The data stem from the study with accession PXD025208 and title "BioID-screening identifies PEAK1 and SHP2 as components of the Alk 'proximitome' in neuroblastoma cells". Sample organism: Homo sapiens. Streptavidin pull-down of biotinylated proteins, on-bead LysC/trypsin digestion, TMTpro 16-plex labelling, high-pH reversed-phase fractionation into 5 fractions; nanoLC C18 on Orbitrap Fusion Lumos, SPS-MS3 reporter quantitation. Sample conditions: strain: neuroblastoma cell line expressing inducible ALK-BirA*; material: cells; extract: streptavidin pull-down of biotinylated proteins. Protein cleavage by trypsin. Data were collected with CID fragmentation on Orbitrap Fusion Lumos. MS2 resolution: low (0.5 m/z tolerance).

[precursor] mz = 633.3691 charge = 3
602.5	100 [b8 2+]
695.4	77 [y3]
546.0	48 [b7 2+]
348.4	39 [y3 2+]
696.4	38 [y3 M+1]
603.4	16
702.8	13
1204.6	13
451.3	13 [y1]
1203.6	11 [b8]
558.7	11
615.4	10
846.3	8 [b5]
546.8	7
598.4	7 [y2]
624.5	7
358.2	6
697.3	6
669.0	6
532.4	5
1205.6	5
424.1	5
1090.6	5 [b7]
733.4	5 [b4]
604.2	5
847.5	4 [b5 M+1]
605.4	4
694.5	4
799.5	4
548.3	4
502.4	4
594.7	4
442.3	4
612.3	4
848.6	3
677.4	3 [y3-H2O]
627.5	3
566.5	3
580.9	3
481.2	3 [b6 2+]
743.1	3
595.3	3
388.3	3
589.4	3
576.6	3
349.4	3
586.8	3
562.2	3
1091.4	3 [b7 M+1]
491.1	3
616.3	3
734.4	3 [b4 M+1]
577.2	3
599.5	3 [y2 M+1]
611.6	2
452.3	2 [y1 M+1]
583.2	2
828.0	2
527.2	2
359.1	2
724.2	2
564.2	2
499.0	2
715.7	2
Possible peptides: {"[+304.2071]-NNTVIDELPFK[+304.2071]": "high"}
Precursor mass error: +2.6 ppm; Intensity explained: 64%; Bond coverage: 7 of 10; Source protein: GRB2-associated-binding protein 2 (GAB2, Q9UQC2); Protein positions: 532-542; Observed mass: 1897.085 Da; Order not fixed by the main ion series: N1-V4